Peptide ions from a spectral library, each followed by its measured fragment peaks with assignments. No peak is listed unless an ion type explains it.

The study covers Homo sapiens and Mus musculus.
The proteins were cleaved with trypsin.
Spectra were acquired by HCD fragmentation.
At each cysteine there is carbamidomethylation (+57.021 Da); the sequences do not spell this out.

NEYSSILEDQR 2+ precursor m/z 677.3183
102.055   20.2% (immonium E)
136.076   55.6% (immonium Y)
175.119   13.6% (y1)
216.098   77.5% (a2)
226.083   36.4% (b2-H2O)
227.066   5.0% (b2-NH3)
244.093   97.0% (b2)
251.103   9.6% (int(YS))
286.151   6.6% (y2-NH3)
303.178   100.0% (y2)
390.129   9.7% (b3-NH3)
407.156   40.9% (b3)
418.203   12.8% (y3)
477.161   6.0% (b4-NH3)
547.250   25.7% (y4)
660.332   60.7% (y5)
773.416   21.1% (y6)
860.446   40.6% (y7)
929.466   5.1% (y8-H2O)
947.479   78.9% (y8)
1092.525   4.1% (y9-H2O)
1110.545   60.4% (y9)
Confidence: almost certain

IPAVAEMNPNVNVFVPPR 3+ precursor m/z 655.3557
102.056   16.7% (immonium E)
104.053   17.7% (immonium M)
120.081   100.0% (immonium F)
175.119   39.7% (y1)
211.144   17.2% (b2)
282.182   19.4% (b3)
352.197   21.7% (y3-NH3)
369.225   71.2% (y3)
468.299   28.1% (y4)
615.363   84.4% (y5)
826.417   37.8% (b8)
828.475   43.9% (y7)
Confidence: almost certain